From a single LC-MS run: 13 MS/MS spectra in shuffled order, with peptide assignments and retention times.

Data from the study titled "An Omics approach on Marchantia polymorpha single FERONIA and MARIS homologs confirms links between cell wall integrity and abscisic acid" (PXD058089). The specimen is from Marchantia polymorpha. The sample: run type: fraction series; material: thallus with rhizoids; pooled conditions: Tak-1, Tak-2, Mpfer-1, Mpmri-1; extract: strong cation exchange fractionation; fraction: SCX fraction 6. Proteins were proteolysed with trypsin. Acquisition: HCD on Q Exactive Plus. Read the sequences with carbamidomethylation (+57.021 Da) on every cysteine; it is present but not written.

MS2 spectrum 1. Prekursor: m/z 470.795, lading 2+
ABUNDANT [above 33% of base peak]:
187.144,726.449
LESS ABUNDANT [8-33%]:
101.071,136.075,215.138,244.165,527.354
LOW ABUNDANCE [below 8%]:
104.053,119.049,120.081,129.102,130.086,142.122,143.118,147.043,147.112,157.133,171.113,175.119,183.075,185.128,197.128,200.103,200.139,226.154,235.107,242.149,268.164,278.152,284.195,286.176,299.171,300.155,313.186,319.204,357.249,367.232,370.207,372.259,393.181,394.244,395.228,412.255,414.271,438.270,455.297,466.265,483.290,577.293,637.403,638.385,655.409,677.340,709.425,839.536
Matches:
1) TLAQLGLPK, near certain, 99%
Explained peaks: immonium Q = 101.07 | y1-H2O = 129.10 | y1-NH3 = 130.09 | int(LG-CO) = 143.12 | y1 = 147.11 | int(LA-CO) = 157.13 | int(LG) = 171.11 | int(LA) = 185.13 | a2 = 187.14 | b2-H2O = 197.13 | int(AQ) = 200.10 | b2 = 215.14 | y2-H2O = 226.15 | int(QL) = 242.15 | y2 = 244.17 | b3-H2O = 268.16 | int(LGL) = 284.20 | b3 = 286.18 | int(QLG) = 299.17 | int(LAQ) = 313.19 | y3 = 357.25 | int(AQLG) = 370.21 | int(QLGL) = 412.26 | y4 = 414.27 | y5 = 527.35 | y6-NH3 = 638.39 | y6 = 655.41 | y7-NH3 = 709.43 | y7 = 726.45 | y8 = 839.54
Recorded at 65.5 min

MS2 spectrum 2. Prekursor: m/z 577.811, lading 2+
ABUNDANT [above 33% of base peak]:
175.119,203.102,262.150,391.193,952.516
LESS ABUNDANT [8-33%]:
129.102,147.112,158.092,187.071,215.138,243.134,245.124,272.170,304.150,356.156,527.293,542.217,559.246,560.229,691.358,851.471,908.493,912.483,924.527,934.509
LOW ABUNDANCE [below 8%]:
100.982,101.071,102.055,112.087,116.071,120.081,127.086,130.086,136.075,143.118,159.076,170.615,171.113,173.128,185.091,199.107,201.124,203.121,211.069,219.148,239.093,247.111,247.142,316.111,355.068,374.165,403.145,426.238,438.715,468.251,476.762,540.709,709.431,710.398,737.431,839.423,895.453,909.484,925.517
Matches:
1) LEQRPLNTPS, very likely, 95%
Explained peaks: immonium Q = 101.07 | immonium E = 102.06 | immonium R-NH3 = 112.09 | y2-H2O = 185.09 | y2 = 203.10 | a2 = 215.14 | b2 = 243.13 | y3 = 304.15 | b7 2+ = 426.24 | b8-NH3 2+ = 468.25 | b8 2+ = 476.76 | b4 = 527.29 | a6 = 709.43 | b6 = 737.43 | b7 = 851.47 | y8-NH3 = 895.45 | y8 = 912.48 | a8 = 924.53 | b8-H2O = 934.51 | b8 = 952.52
Recorded at 33.5 min

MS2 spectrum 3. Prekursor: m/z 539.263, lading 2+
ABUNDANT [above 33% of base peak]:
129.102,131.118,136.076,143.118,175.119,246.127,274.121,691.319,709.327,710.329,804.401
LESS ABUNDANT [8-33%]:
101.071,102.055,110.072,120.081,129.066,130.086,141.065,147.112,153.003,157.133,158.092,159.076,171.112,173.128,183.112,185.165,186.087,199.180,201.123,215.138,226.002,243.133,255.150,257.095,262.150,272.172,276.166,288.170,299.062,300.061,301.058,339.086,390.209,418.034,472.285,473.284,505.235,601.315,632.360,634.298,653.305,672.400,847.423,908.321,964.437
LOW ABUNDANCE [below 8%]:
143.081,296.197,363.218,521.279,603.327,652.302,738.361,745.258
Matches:
1) LCIGPCTTR, near certain, 99%
Explained peaks: y1-NH3 = 158.09 | y1 = 175.12 | a2 = 246.13 | b2 = 274.12 | y2 = 276.17 | y5 = 634.30 | y6 = 691.32 | y7 = 804.40 | y8 = 964.44
Recorded at 45.4 min

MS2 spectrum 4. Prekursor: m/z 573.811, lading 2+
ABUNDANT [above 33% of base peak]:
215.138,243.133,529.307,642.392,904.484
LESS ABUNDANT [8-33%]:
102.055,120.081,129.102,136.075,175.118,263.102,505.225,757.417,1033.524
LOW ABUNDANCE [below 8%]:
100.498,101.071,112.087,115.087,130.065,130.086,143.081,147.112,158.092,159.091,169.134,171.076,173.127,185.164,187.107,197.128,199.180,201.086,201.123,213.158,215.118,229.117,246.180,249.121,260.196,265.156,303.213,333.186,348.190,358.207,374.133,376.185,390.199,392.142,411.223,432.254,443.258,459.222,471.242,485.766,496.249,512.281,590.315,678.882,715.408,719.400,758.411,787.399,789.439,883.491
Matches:
1) LEFDIPVGTR, near certain, 99%
Explained peaks: immonium E = 102.06 | immonium R-NH3 = 112.09 | immonium F = 120.08 | y1-NH3 = 158.09 | int(PV-CO) = 169.13 | y1 = 175.12 | int(PV) = 197.13 | int(DI-CO) = 201.12 | a2 = 215.14 | int(DI) = 229.12 | b2 = 243.13 | int(FD) = 263.10 | y5 2+ = 265.16 | y3 = 333.19 | int(EFD-H2O) = 374.13 | int(FDI) = 376.19 | b3 = 390.20 | int(EFD) = 392.14 | y4 = 432.25 | b4 = 505.23 | y5-NH3 = 512.28 | y5 = 529.31 | y6 = 642.39 | y7 = 757.42 | y8 = 904.48 | y9 = 1033.52
Recorded at 80.2 min

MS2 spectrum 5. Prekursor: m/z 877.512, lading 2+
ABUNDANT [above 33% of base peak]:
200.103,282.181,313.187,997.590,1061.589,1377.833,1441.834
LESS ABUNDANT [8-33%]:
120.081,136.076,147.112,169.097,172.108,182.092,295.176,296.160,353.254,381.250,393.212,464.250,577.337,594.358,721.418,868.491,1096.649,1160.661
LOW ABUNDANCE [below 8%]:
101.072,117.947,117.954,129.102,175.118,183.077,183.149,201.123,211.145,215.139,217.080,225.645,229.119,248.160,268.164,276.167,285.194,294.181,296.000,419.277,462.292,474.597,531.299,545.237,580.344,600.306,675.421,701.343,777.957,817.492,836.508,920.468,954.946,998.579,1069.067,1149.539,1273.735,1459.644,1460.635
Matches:
1) QALPALVPM[Oxidation]LLETLTK, near certain, 99%
Explained peaks: a1 = 101.07 | y1-H2O = 129.10 | y1 = 147.11 | int(PA) = 169.10 | a2 = 172.11 | b2-H2O = 182.09 | b2-NH3 = 183.08 | int(LP-CO) = 183.15 | b2 = 200.10 | int(LP) = 211.15 | int(TL) = 215.14 | y2 = 248.16 | int(ALP) = 282.18 | a3 = 285.19 | b3-H2O = 295.18 | b3-NH3 = 296.16 | b3 = 313.19 | int(PALV) = 381.25 | b4-NH3 = 393.21 | y4 = 462.29 | b5-NH3 = 464.25 | y9 2+ = 531.30 | b6-NH3 = 577.34 | b6 = 594.36 | int(PM[Oxidation]LLE) = 600.31 | b7-H2O = 675.42 | y13 2+ = 721.42 | y14 2+ = 777.96 | y7 = 817.49 | y9-CH4SO = 997.59 | y9 = 1061.59 | y10 = 1160.66 | y11 = 1273.74 | y13-CH4SO = 1377.83 | y13 = 1441.83
Recorded at 98.9 min

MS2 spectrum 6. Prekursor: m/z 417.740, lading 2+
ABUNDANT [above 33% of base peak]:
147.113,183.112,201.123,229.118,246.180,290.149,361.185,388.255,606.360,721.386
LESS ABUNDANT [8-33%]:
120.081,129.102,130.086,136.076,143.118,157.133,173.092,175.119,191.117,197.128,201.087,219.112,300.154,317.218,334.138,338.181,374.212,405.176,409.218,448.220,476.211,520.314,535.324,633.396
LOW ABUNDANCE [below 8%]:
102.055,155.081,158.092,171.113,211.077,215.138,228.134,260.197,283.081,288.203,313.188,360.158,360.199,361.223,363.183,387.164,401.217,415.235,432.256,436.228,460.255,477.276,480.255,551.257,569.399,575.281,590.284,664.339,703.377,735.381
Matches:
1) LDAFAAVK, near certain, 99%
Explained peaks: immonium F = 120.08 | y1-H2O = 129.10 | y1-NH3 = 130.09 | int(AV-CO) = 143.12 | y1 = 147.11 | int(AV) = 171.11 | int(AF-CO) = 191.12 | a2 = 201.12 | int(AF) = 219.11 | b2 = 229.12 | y2 = 246.18 | int(AFA) = 290.15 | b3 = 300.15 | y3 = 317.22 | int(DAF) = 334.14 | int(AFAA) = 361.19 | y4 = 388.26 | int(DAFA) = 405.18 | y5 = 535.32 | y6 = 606.36 | y7-H2O = 703.38 | y7 = 721.39
Recorded at 54.4 min

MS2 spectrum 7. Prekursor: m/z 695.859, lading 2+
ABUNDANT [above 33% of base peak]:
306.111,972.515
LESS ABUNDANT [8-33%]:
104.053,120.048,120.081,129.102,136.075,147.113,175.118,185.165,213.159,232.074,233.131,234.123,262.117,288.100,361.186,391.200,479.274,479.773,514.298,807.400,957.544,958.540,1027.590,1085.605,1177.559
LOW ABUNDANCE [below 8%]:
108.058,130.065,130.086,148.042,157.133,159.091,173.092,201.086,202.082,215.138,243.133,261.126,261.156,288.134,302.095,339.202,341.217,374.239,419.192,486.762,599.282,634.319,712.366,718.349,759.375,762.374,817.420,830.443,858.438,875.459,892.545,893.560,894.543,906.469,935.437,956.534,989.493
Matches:
1) ASM[Oxidation]IPLQMELGGK, near certain, 99%
Explained peaks: immonium M = 104.05 | y1-H2O = 129.10 | y1-NH3 = 130.09 | y1 = 147.11 | y3 = 261.16 | b3-H2O = 288.10 | b3 = 306.11 | int(PLQ) = 339.20 | y4 = 374.24 | a4 = 391.20 | b4 = 419.19 | y9 2+ = 486.76 | int(PLQME) = 599.28 | y6 = 634.32 | int(PLQMEL) = 712.37 | y7 = 762.37 | y8-NH3 = 858.44 | y8 = 875.46 | y9 = 972.52 | y10 = 1085.61
Recorded at 75.7 min

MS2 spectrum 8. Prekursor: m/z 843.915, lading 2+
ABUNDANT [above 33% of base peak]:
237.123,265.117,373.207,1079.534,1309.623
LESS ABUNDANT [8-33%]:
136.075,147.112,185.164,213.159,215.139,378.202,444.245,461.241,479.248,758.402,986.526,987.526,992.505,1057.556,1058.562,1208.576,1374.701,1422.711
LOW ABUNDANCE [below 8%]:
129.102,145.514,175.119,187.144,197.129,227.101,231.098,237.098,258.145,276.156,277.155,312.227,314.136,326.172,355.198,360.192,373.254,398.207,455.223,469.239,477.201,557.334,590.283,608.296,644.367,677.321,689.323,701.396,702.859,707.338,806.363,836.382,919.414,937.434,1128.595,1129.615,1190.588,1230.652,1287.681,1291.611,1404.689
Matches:
1) TYLTESFSGGSLAPEK, near certain, 99%
Explained peaks: y1-H2O = 129.10 | immonium Y = 136.08 | y1 = 147.11 | int(LT-CO) = 187.14 | int(LT-H2O) = 197.13 | int(LT) = 215.14 | int(PE) = 227.10 | int(TE) = 231.10 | a2 = 237.12 | y2-H2O = 258.15 | b2 = 265.12 | y2 = 276.16 | int(YL) = 277.16 | y3-H2O = 355.20 | b3-H2O = 360.19 | y3 = 373.21 | b3 = 378.20 | y4 = 444.25 | b4-H2O = 461.24 | b4 = 479.25 | b5-H2O = 590.28 | b5 = 608.30 | y6 = 644.37 | y14-H2O 2+ = 702.86 | y8 = 758.40 | y10 = 992.51 | y11 = 1079.53 | y12 = 1208.58 | y13-H2O = 1291.61 | y13 = 1309.62 | y14-H2O = 1404.69 | y14 = 1422.71
Likely interfering peptide: VIVSGTAAPSDILQASR, charge 2, m/z 842.97; its peaks: y1 = 175.12 | b2 = 213.16 | b3 = 312.23 | y9 = 986.53 | y10 = 1057.56 | y11 = 1128.60
Recorded at 75.8 min

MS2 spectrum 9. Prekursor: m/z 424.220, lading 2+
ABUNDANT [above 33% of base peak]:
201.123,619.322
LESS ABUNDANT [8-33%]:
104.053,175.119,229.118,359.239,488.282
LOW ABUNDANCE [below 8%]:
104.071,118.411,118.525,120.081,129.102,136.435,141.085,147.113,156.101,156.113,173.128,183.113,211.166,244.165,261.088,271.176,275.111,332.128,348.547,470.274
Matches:
1) DIMEALR, very likely, 95%
Explained peaks: immonium M = 104.05 | y1 = 175.12 | a2 = 201.12 | b2 = 229.12 | int(ME) = 261.09 | y2-NH3 = 271.18 | int(MEA) = 332.13 | y3 = 359.24 | y4-H2O = 470.27 | y4 = 488.28 | y5 = 619.32
Recorded at 66.6 min

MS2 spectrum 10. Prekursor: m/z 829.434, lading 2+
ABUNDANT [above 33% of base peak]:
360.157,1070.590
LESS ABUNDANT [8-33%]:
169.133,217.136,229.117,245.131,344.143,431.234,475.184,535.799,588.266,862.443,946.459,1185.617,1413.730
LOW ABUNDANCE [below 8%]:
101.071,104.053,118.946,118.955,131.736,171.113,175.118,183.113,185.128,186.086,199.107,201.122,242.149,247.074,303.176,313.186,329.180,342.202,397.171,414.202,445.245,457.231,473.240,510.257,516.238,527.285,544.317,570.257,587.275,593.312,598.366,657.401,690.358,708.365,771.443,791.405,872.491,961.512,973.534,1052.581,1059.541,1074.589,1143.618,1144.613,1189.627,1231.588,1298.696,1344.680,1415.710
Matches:
1) LMDLDPTTNLLQQR, near certain, 99%
Explained peaks: immonium Q = 101.07 | immonium M = 104.05 | int(PT-CO) = 171.11 | y1 = 175.12 | int(PT) = 199.11 | int(DL-CO) = 201.12 | a2 = 217.14 | int(DL) = 229.12 | int(LQ) = 242.15 | b2 = 245.13 | int(MD) = 247.07 | y2 = 303.18 | int(TNL) = 329.18 | int(DLD) = 344.14 | b3 = 360.16 | y3 = 431.23 | a4 = 445.25 | b4 = 473.24 | int(MDLD) = 475.18 | y9 2+ = 535.80 | y4 = 544.32 | b5-H2O = 570.26 | b5 = 588.27 | y10 2+ = 593.31 | y5 = 657.40 | y6 = 771.44 | y7 = 872.49 | y8 = 973.53 | y9-H2O = 1052.58 | y9 = 1070.59 | y10 = 1185.62 | y11 = 1298.70 | y12 = 1413.73
Likely interfering peptide: NAGPEDLVATEAMLAR, charge 2, m/z 829.41; its peaks: b2 = 186.09 | y6 = 690.36 | y7 = 791.41 | y8 = 862.44 | y9 = 961.51 | y10 = 1074.59 | y11 = 1189.63 | y13 = 1415.71
Recorded at 83.6 min

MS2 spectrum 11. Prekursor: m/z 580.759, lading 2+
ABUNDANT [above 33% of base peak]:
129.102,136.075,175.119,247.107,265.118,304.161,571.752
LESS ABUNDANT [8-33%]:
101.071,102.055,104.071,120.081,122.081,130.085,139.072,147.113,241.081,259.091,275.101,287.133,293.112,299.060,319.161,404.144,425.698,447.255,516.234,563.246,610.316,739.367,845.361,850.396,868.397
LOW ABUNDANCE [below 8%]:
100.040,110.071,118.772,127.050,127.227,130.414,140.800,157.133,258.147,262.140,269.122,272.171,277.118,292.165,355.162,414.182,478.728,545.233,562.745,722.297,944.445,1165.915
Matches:
1) EYEEYKGDK, near certain, 99%
Explained peaks: a1 = 102.06 | y1-H2O = 129.10 | y1-NH3 = 130.09 | immonium Y = 136.08 | y1 = 147.11 | int(EE-H2O) = 241.08 | int(EE) = 259.09 | y2 = 262.14 | a2 = 265.12 | b2-H2O = 275.10 | int(YK) = 292.17 | b2 = 293.11 | y3 = 319.16 | b3-H2O = 404.14 | y7-H2O 2+ = 425.70 | y4 = 447.26 | y8 2+ = 516.23 | p-H2O 2+ = 571.75 | y5 = 610.32 | y6 = 739.37 | y7-H2O = 850.40 | y7 = 868.40
Recorded at 15.2 min

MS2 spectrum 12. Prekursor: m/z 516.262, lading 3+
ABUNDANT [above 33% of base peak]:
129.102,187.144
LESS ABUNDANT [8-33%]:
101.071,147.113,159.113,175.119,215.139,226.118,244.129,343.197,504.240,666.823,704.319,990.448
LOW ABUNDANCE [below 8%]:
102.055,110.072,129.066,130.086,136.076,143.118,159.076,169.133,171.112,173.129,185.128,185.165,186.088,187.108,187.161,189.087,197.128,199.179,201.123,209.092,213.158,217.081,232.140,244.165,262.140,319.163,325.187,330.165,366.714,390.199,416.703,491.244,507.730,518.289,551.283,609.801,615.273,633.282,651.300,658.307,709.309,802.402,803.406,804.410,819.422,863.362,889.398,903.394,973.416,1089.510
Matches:
1) TLDKVTGQAENAGDK, near certain, 99%
Explained peaks: immonium Q = 101.07 | immonium E = 102.06 | int(AG) = 129.07 | y1-H2O = 129.10 | y1-NH3 = 130.09 | y1 = 147.11 | int(TG) = 159.08 | int(VT-CO) = 173.13 | int(GQ) = 186.09 | a2 = 187.14 | b2-H2O = 197.13 | int(VT) = 201.12 | b2 = 215.14 | y2-H2O = 244.13 | y2 = 262.14 | y3 = 319.16 | b3 = 330.17 | int(DKV) = 343.20 | y4 = 390.20 | y5 = 504.24 | y6-H2O = 615.27 | y6 = 633.28 | y13-NH3 2+ = 658.31 | y13 2+ = 666.82 | y7 = 704.32 | y9 = 889.40 | y10-NH3 = 973.42 | y10 = 990.45 | y11 = 1089.51
Recorded at 27.8 min

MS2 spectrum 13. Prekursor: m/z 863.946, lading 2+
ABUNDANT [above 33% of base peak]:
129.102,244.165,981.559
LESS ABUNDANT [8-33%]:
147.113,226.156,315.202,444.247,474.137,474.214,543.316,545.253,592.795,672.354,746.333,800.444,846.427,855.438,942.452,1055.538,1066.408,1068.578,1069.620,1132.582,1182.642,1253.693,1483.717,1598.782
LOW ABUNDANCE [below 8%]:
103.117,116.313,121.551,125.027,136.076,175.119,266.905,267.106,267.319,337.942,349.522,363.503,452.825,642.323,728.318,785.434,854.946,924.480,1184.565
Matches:
1) KSEEANSPVIEVEAPK, near certain, 99%
Explained peaks: y1-H2O = 129.10 | y1 = 147.11 | y2-H2O = 226.16 | y2 = 244.17 | y3 = 315.20 | y4 = 444.25 | b4 = 474.21 | y5 = 543.32 | b5 = 545.25 | b11 2+ = 592.80 | b12 2+ = 642.32 | y6 = 672.35 | b7-H2O = 728.32 | b7 = 746.33 | y7 = 785.43 | p-H2O 2+ = 854.95 | p-NH3 2+ = 855.44 | b9 = 942.45 | y9 = 981.56 | b10 = 1055.54 | y10 = 1068.58 | y11 = 1182.64 | b11 = 1184.57 | y12 = 1253.69 | b14 = 1483.72 | y15 = 1598.78
Recorded at 49.8 min